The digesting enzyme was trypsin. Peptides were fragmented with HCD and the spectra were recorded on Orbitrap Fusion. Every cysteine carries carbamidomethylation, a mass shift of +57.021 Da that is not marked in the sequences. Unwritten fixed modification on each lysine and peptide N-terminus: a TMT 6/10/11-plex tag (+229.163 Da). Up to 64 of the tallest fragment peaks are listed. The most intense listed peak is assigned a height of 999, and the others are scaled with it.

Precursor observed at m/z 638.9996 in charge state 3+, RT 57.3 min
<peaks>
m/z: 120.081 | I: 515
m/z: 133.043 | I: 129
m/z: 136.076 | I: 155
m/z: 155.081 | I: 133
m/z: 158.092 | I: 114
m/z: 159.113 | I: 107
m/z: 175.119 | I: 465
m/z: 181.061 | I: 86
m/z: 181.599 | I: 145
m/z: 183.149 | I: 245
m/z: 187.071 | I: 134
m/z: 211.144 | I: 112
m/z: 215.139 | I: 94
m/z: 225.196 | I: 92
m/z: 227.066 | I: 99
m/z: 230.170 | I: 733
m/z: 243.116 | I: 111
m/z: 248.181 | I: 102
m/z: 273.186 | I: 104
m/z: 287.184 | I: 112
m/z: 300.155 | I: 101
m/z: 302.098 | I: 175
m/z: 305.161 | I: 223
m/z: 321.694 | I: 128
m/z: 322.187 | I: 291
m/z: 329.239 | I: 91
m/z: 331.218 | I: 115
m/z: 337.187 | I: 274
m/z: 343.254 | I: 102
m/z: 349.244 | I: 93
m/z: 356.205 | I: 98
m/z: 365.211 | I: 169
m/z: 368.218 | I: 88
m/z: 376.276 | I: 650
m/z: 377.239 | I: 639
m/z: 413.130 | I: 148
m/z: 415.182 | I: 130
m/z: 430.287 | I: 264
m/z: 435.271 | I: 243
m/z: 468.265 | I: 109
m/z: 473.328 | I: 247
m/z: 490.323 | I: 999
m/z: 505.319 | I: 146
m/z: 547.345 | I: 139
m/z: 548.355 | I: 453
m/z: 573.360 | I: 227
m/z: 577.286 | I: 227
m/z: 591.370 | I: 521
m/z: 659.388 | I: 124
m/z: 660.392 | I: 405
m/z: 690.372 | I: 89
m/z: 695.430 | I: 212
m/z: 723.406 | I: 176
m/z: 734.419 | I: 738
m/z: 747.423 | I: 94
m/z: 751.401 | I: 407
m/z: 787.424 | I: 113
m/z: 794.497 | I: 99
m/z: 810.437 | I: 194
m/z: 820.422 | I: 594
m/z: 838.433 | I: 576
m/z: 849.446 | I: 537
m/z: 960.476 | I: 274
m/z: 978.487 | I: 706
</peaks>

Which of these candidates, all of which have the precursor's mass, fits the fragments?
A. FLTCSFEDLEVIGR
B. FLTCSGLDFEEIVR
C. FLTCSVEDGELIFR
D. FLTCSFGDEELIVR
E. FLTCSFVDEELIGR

C = FLTCSVEDGELIFR. The counts of b and y ions that match are 6 for A, 6 for B, 12 for C, 6 for D and 6 for E.

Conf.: very strong, 99%
Peak labels: y1 (175.119); y2 (322.187); y3 (435.271); y4 (548.355); y6 (734.419); y7 (849.446); y8 (978.487); b1 (377.239); b2 (490.323); b3 (591.370); b4 (751.401); b5 (838.433); y1-17 (158.092); y2-17 (305.161); y5-18 (659.388); y8-18 (960.476); b3-18 (573.360); b5-18 (820.422); a1 (349.244); a4 (723.406); a5 (810.437); internal GE (187.071); internal LT (215.139); internal GEL (300.155); internal EDG (302.098); internal DGEL (415.182); F immonium (120.081); C(cam) immonium (133.043); intact tag (230.170)